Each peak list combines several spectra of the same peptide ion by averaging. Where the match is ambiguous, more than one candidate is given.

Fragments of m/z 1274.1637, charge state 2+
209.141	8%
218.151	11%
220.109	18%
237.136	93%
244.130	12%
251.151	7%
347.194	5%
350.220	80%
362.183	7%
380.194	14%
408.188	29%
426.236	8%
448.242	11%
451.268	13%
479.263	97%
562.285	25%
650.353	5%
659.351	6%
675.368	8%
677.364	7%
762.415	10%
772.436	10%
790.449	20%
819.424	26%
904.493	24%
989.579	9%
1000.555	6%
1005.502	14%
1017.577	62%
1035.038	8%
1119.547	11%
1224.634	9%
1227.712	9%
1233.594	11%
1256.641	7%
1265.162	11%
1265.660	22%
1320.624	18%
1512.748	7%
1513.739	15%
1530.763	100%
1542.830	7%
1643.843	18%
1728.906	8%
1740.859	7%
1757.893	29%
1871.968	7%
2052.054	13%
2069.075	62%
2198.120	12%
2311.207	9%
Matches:
1. VHLEPTINLPLSNNWGSINTEAK [99%]
Calculated monoisotopic mass: 2546.3129 Da; Intensity explained: 92%; Bond coverage: 18 of 22
Assigned peaks: a2 = 209.141 | y2 = 218.151 | b2 = 237.136 | int. HL = 251.151 | y3 = 347.194 | b3 = 350.220 | int. HLE-H2O = 362.183 | int. HLE = 380.194 | int. PTIN = 426.236 | y4 = 448.242 | a4 = 451.268 | b4 = 479.263 | y5 = 562.285 | b6-H2O = 659.351 | y6 = 675.368 | b6 = 677.364 | b7-H2O = 772.436 | b7 = 790.449 | y8 = 819.424 | b8 = 904.493 | a9 = 989.579 | b9-NH3 = 1000.555 | y9 = 1005.502 | b9 = 1017.577 | y19²⁺ = 1035.038 | y10 = 1119.547 | y22²⁺ = 1224.634 | b11 = 1227.712 | y11 = 1233.594 | prec-H2O²⁺ = 1265.162 | prec-NH3²⁺ = 1265.660 | y12 = 1320.624 | y14-H2O = 1512.748 | y14-NH3 = 1513.739 | y14 = 1530.763 | b14 = 1542.830 | y15 = 1643.843 | b15 = 1728.906 | y16-NH3 = 1740.859 | y16 = 1757.893 | y19-NH3 = 2052.054 | y19 = 2069.075 | y20 = 2198.120 | y21 = 2311.207

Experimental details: Sampled organism(s): Escherichia coli. The data were collected using HCD fragmentation.